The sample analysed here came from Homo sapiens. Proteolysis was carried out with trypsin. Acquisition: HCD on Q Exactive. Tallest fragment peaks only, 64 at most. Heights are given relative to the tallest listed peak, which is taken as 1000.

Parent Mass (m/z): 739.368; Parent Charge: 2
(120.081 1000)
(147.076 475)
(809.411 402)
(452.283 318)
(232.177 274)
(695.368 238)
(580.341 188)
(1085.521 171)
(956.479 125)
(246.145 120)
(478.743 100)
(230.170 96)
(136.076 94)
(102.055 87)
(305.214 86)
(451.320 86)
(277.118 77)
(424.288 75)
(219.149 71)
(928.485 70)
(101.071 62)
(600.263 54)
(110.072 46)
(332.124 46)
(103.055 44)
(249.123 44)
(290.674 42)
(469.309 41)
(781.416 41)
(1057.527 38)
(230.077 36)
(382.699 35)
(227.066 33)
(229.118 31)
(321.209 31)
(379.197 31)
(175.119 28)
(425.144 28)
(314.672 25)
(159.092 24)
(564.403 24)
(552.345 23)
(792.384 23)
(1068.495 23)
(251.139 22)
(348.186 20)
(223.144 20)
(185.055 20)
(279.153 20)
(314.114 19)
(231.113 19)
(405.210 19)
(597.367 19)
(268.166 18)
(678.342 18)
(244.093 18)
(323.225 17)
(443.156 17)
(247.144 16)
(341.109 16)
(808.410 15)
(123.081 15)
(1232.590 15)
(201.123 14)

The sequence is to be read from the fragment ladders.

The precursor's neutral mass is 1476.721 Da, given m/z 739.368 and charge 2+.

b series from the N-terminal end, starting value H+ (1.007):
b1 452.283: +451.276 = F with the terminal +304.21
b2 580.341: +128.058 = Q
b3 695.368: +115.027 = D
b4 809.411: +114.043 = N
b5 956.479: +147.068 = F
b6 1085.521: +129.042 = E
b7 1232.590: +147.069 = F
Last b ion to whole peptide (MH+, less water): 227.13 = a gap that could be A + R, or L/I + N, or Q + V

What the steps support is (tmtpro)-FQDNFEF[227.13 Da]; they leave the rest open.

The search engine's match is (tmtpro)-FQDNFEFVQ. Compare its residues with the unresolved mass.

VQ weighs 227.127, for the gap of 227.13.
Calculated mass 1476.721 Da; observed 1476.721 Da.

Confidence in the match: 0.99
Fragment assignments:
120.08: immonium F
147.08: y1
809.41: b4
452.28: b1
695.37: b3
580.34: b2
1085.52: b6
956.48: b5
246.15: y2
102.06: immonium E
305.21: whole tag
277.12: internal FE
424.29: a1
219.15: internal FV-CO
928.49: a5
101.07: immonium Q
249.12: internal FE-CO
781.42: a4
1057.53: a6
230.08: internal DN
229.12: y2-NH3
552.35: a2
792.38: b4-NH3
1068.50: b6-NH3
678.34: b3-NH3
244.09: internal QD
247.14: internal FV
1232.59: b7